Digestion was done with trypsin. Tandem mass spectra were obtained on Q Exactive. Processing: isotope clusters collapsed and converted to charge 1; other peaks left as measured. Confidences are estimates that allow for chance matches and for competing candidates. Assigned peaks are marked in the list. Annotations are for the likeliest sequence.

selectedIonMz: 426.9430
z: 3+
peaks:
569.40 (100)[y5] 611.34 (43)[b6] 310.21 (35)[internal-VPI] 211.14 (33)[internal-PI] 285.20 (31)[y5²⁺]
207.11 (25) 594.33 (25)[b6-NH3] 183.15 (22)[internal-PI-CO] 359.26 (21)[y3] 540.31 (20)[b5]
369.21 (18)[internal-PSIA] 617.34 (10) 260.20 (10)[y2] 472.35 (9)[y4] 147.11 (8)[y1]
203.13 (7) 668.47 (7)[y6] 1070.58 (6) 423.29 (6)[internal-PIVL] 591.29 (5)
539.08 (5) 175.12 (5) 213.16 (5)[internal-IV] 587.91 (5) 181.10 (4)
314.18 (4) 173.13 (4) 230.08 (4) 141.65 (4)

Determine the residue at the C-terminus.
Lysine (K).

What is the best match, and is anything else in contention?
KNPSIAVPIVLK (prob. 0.99)

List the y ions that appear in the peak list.
y1, y2, y3, y4, y5 and y6.

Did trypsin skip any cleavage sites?
Total missed: 1 (after K1).

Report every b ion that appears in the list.
b5 and b6.